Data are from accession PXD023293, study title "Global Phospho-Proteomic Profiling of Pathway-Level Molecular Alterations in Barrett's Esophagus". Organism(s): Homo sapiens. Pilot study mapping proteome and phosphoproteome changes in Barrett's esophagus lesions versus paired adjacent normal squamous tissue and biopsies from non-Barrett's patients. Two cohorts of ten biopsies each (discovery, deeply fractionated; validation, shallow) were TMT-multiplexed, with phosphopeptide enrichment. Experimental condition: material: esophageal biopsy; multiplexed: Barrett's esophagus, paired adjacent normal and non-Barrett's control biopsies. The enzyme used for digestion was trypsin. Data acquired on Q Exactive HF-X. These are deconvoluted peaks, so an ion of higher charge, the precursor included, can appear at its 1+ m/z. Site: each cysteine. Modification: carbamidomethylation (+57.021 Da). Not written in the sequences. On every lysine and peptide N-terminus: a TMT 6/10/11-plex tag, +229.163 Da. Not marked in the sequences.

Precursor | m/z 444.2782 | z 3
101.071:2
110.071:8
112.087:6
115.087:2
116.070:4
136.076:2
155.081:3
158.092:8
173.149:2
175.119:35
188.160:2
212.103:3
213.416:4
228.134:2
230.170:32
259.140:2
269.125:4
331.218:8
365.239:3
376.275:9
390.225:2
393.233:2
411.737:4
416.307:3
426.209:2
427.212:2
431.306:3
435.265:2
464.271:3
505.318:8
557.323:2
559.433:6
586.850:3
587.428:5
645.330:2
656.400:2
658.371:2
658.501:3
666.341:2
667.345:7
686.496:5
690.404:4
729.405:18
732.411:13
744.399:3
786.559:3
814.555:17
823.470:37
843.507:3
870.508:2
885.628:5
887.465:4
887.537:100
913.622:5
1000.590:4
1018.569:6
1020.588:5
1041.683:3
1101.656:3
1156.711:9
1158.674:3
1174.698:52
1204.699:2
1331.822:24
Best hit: KVQVQDR
Certainty: 0.99
Competing matches: none
PTMs: only the fixed ones
Precursor error: -0.5 ppm
Species: Homo sapiens
Residues whose order the peaks leave open: none
Assigned peaks: 175.12 = y1 | 259.14 = y4++ | 645.33 = y5 | 744.40 = y6 | 587.43 = b1 | 686.50 = b2 | 814.56 = b3 | 913.62 = b4 | 1041.68 = b5 | 1156.71 = b6 | 158.09 = y1-NH3 | 559.43 = a1 | 658.50 = a2 | 786.56 = a3 | 885.63 = a4 | 101.07 = imm Q | 112.09 = imm R-NH3 | 230.17 = intact tag